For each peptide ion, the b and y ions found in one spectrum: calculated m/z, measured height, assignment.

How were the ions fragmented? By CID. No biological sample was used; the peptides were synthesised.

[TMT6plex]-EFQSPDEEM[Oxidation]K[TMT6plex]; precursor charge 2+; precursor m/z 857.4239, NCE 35
359.21 <240> b1
376.28 <100> y1
506.28 <210> b2
523.31 <170> y2
634.34 <559> b3
652.35 <110> y3
678.32 <10> y9(2+)
721.37 <529> b4
781.40 <569> y4
818.42 <50> b5
896.42 <20> y5
933.45 <999> b6
993.48 <460> y6
1062.49 <220> b7
1080.51 <300> y7
1191.54 <370> b8
1208.57 <60> y8
1338.57 <50> b9
1355.64 <150> y9

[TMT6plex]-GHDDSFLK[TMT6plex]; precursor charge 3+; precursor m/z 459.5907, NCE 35
212.63 <30> b2(2+)
245.18 <30> y2(2+)
270.14 <70> b3(2+)
287.19 <10> b1
318.72 <70> y3(2+)
327.66 <559> b4(2+)
362.23 <310> y4(2+)
371.17 <480> b5(2+)
376.28 <999> y1
419.75 <20> y5(2+)
424.25 <80> b2
444.71 <440> b6(2+)
489.36 <949> y2
501.25 <340> b7(2+)
539.28 <30> b3
636.43 <190> y3
654.30 <40> b4
723.46 <190> y4
741.34 <100> b5
838.49 <20> y5
888.40 <80> b6

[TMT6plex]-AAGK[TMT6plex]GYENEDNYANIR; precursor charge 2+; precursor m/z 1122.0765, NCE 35
372.24 <30> b2
429.27 <20> b3
473.28 <30> y4
625.35 <10> b8(2+)
636.35 <30> y5
689.87 <20> b9(2+)
747.39 <70> b10(2+)
750.39 <919> y6
786.52 <110> b4
804.41 <90> b11(2+)
843.55 <70> b5
865.42 <150> y7
885.94 <60> b12(2+)
907.95 <50> y13(2+)
921.46 <70> b13(2+)
936.46 <100> y14(2+)
971.98 <200> y15(2+)
978.48 <240> b14(2+)
994.46 <50> y8
1006.61 <90> b6
1035.02 <130> b15(2+)
1135.65 <130> b7
1237.54 <60> y10
1249.69 <50> b8
1378.74 <120> b9
1400.61 <50> y11
1457.63 <210> y12
1493.76 <999> b10
1607.81 <40> b11
1770.87 <40> b12
1814.89 <20> y13
1841.91 <30> b13
1871.91 <50> y14
1942.95 <50> y15
1955.95 <30> b14

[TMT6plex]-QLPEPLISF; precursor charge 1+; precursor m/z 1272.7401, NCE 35
358.23 <70> b1
471.31 <410> b2
568.37 <20> b3
576.34 <120> y5
697.41 <649> b4
794.46 <30> b5
802.43 <200> y7
907.55 <559> b6
915.52 <180> y8
1020.63 <999> b7
1107.66 <440> b8

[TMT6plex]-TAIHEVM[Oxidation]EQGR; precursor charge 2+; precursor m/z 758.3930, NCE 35
232.14 <30> y2
331.22 <257> b1
360.20 <530> y3
391.22 <30> b5(2+)
402.26 <515> b2
440.76 <61> b6(2+)
489.24 <136> y4
501.23 <91> y8(2+)
514.28 <121> b7(2+)
515.34 <999> b3
557.77 <30> y9(2+)
578.80 <76> b8(2+)
593.29 <76> y10(2+)
636.28 <166> y5
642.83 <288> b9(2+)
652.40 <424> b4
671.34 <318> b10(2+)
735.35 <651> y6
781.44 <590> b5
864.39 <257> y7
880.51 <257> b6
1001.45 <726> y8
1027.54 <76> b7
1114.53 <242> y9
1156.59 <318> b8
1185.57 <197> y10
1284.65 <76> b9
1341.67 <121> b10

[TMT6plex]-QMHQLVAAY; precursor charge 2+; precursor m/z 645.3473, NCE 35
253.12 <20> y2
324.16 <10> y3
377.70 <140> b4(2+)
423.22 <20> y4
434.24 <210> b5(2+)
483.77 <420> b6(2+)
489.27 <10> b2
519.29 <999> b7(2+)
536.31 <10> y5
554.81 <609> b8(2+)
626.33 <40> b3
754.39 <30> b4
867.47 <60> b5
966.54 <40> b6

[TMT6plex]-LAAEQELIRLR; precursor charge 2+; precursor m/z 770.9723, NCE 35
288.20 <156> y2
343.25 <343> b1
414.29 <562> b2
444.30 <94> y3
464.29 <62> y7(2+)
485.33 <312> b3
528.81 <62> y8(2+)
557.39 <94> y4
564.33 <31> y9(2+)
599.85 <156> y10(2+)
614.37 <999> b4
627.37 <562> b9(2+)
670.47 <468> y5
683.92 <500> b10(2+)
742.43 <718> b5
799.51 <94> y6
871.47 <562> b6
927.57 <562> y7
984.56 <312> b7
1056.62 <94> y8
1097.64 <281> b8
1127.65 <125> y9
1198.69 <187> y10
1253.74 <187> b9
1366.83 <500> b10

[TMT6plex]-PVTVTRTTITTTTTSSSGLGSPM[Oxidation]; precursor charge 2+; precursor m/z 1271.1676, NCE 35
527.34 <45> b3
626.41 <23> b4
727.46 <45> b5
801.97 <23> b13(2+)
883.56 <68> b6
939.41 <23> y10
958.47 <23> y19(2+)
983.04 <91> b17(2+)
984.60 <45> b7
1011.55 <159> b18(2+)
1068.09 <295> b19(2+)
1085.65 <45> b8
1096.60 <227> b20(2+)
1140.12 <999> b21(2+)
1141.50 <91> y12
1188.64 <68> b22(2+)
1198.74 <272> b9
1299.78 <68> b10
1400.83 <114> b11
1501.88 <91> b12
1602.93 <45> b13
1703.97 <114> b14
1791.01 <45> b15
1878.04 <45> b16
1915.93 <23> y19
1965.07 <45> b17

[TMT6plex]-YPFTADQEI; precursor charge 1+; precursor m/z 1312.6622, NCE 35
393.23 <80> b1
490.29 <10> b2
637.35 <90> b3
676.31 <10> y6
738.40 <110> b4
809.44 <130> b5
920.44 <430> y8
924.47 <999> b6
1052.53 <210> b7
1181.57 <549> b8

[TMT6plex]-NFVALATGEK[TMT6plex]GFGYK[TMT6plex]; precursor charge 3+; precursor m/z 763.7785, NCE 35
298.68 <10> y3(2+)
344.21 <290> b1
372.22 <10> y4(2+)
376.28 <430> y1
400.73 <10> y5(2+)
491.28 <430> b2
539.34 <130> y2
579.36 <729> y6(2+)
590.35 <490> b3
596.36 <330> y3
643.88 <140> y7(2+)
661.39 <539> b4
672.39 <509> y8(2+)
722.91 <370> y9(2+)
743.43 <679> y4
745.44 <719> b10(2+)
773.95 <120> b11(2+)
774.47 <430> b5
800.45 <440> y5
814.97 <519> y11(2+)
845.51 <330> b6
847.49 <290> b12(2+)
850.49 <999> y12(2+)
876.00 <140> b13(2+)
900.03 <250> y13(2+)
946.56 <190> b7
957.53 <270> b14(2+)
973.56 <180> y14(2+)
1003.58 <110> b8
1132.62 <180> b9
1157.71 <50> y6
1286.75 <50> y7
1343.77 <90> y8
1444.82 <40> y9
1489.88 <20> b10
1515.86 <30> y10
1546.90 <30> b11
1699.98 <10> y12

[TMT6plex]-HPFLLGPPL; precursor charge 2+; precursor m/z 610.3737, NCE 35
229.15 <220> y2
326.21 <719> y3
362.72 <40> b4(2+)
367.23 <160> b1
383.23 <320> y4
419.26 <30> b5(2+)
447.77 <350> b6(2+)
464.28 <10> b2
496.31 <460> y5
544.83 <340> b8(2+)
724.43 <230> b4
837.52 <819> b5
853.52 <130> y8
894.54 <999> b6
991.59 <40> b7

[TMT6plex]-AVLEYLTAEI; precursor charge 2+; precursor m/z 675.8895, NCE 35
261.14 <277> y2
332.18 <166> y3
433.23 <277> y4
513.36 <111> b3
546.31 <777> y5
642.40 <222> b4
709.38 <111> y6
805.47 <222> b5
918.55 <943> b6
1019.60 <777> b7
1090.63 <999> b8
1219.68 <55> b9

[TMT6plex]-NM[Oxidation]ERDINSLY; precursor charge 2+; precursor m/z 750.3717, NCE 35
295.17 <30> y2
344.21 <70> b1
382.20 <30> y3
446.21 <380> b5(2+)
491.25 <20> b2
502.76 <70> b6(2+)
559.78 <130> b7(2+)
603.29 <460> b8(2+)
609.32 <170> y5
620.29 <140> b3
659.83 <999> b9(2+)
724.35 <30> y6
776.39 <40> b4
880.45 <210> y7
891.42 <220> b5
1004.50 <60> b6
1009.49 <70> y8
1118.55 <40> b7
1156.53 <40> y9
1205.58 <30> b8
1318.66 <20> b9